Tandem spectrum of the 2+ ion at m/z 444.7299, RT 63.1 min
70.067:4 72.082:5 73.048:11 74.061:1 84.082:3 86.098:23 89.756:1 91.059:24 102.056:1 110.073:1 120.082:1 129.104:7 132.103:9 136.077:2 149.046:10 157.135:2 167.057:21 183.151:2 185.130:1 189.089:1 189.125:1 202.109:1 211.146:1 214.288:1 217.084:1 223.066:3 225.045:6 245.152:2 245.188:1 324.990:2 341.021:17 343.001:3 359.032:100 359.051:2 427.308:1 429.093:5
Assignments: y1 +L 132.103, y2 +L 245.188, b2 +TD 217.084, a1 74.061, a2 189.089, imm(L/I) 86.098
Shortlist:
  TDNANQLL (very weak)
  SENNGAALL (very weak)
Another sequence also explains some of the peaks.
Measured neutral mass: 887.445 Da

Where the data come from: Organism(s): Homo sapiens. The sample: strain: HAP1; material: cultured cells; extract: HLA class I immunopeptides (W6/32 immunoprecipitation). No protease was added before measurement. Run on Q Exactive HF, fragmented with HCD.